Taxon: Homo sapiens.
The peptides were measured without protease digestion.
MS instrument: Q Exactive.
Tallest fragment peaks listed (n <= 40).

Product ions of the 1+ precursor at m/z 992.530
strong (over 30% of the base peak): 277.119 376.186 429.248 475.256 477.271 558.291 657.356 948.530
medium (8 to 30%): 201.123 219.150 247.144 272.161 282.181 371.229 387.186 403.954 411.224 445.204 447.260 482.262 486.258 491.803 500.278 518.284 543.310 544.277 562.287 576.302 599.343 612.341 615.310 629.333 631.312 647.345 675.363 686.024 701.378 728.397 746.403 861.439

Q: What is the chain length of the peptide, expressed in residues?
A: 9 residues long.

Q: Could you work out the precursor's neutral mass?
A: Computed: 991.523 Da. Method: (m/z − 1.00728) × 1.

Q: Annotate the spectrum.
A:
219.150,a2
247.144,b2
272.161,int SLA
371.229,int VSLA
376.186,b3
387.186,int SLAD
447.260,a4
475.256,b4
500.278,y5-H2O
518.284,y5
544.277,b5-H2O
562.287,b5
599.343,y6-H2O
657.356,b6-H2O
675.363,b6
728.397,b7-H2O
746.403,b7
861.439,b8

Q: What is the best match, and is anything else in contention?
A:
* VFEVSLADL (confidence 99%)